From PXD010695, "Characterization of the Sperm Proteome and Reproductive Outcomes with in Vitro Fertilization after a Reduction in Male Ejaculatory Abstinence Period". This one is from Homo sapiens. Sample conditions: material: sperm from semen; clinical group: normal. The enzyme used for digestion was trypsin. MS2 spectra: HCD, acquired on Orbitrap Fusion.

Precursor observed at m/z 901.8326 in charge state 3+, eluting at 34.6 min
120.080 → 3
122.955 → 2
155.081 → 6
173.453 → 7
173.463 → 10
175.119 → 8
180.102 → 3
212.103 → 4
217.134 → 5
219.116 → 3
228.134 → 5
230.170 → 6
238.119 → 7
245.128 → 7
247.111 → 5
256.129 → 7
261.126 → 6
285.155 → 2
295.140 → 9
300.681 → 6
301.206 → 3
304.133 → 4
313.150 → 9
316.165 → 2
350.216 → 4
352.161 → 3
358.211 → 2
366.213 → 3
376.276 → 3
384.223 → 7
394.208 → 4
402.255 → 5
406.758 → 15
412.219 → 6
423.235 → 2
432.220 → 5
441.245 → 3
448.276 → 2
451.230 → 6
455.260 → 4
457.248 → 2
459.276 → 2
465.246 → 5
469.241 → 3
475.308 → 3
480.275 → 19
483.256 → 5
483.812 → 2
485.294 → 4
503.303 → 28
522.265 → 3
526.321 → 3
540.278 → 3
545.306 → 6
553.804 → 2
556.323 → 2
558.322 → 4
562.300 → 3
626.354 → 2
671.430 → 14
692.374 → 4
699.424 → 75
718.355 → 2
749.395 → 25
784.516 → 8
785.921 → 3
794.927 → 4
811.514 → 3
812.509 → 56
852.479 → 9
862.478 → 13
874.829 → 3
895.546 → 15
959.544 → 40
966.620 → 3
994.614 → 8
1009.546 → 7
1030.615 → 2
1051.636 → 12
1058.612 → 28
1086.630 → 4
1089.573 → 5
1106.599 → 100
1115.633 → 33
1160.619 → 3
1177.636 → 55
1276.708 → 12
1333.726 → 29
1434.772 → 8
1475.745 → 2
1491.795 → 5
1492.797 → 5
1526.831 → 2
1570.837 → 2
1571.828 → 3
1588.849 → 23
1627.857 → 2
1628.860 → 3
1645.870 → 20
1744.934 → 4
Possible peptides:
#1 [+229.1629]-ATTPVIM[+15.9949]VGPGTGVAPFIGFIQER: 99%
PTMs: a TMT 6/10/11-plex tag on the N-terminus and oxidation on M7
Chemical formula: C121[13C]4H200N29[15N]O34S
Monoisotopic mass: 2702.4668 Da
Bond coverage: 21 of 23
Protein: NADPH--cytochrome P450 reductase (POR, P16435)
Location: 524-547
Observed mass: 2702.476 Da
Fragment ions: y9 = 1106.599, b5 = 699.424, b6 = 812.509, y10 = 1177.636, b7 = 959.544, b9 = 1115.633, y12 = 1333.726, b3 = 503.303, b8 = 1058.612, y6 = 749.395, y15 = 1588.849, y16 = 1645.870, b7-CH4SO = 895.546, a5 = 671.430, y7 = 862.478, b9-CH4SO = 1051.636, y11 = 1276.708, GPGT internal = 313.150, b8-CH4SO = 994.614, a6 = 784.516, y13 = 1434.772, y1 = 175.119, PGT-H2O internal = 238.119, y8 = 1009.546, PGT internal = 256.129, PF internal = 245.128, tag ion = 230.170, GP internal = 155.081, IM[+15.9949] internal = 261.126, PGTGV internal = 412.219, y4 = 545.306, b2 = 402.255, PF-CO internal = 217.134, y9-NH3 = 1089.573, y3 = 432.220, GVA internal = 228.134, PGTGVA internal = 483.256, y14 isotope = 1492.797, y14 = 1491.795, M[+15.9949]V internal = 247.111, y5 = 692.374, y17 = 1744.934, M[+15.9949]VG internal = 304.133, GPG internal = 212.103, y15++ = 794.927, b3-H2O = 485.294, y15-NH3 = 1571.828, M[+15.9949]V-CO internal = 219.116, PFIGF internal = 562.300, b1 = 301.206, y15-H2O++ = 785.921, y10-NH3 = 1160.619, y16-H2O isotope = 1628.860, a3 = 475.308, imm(F) = 120.080, y9++ = 553.804, y16-H2O = 1627.857, y15-H2O = 1570.837, a8 = 1030.615, PVIM[+15.9949] internal = 457.248, PFI internal = 358.211, APF internal = 316.165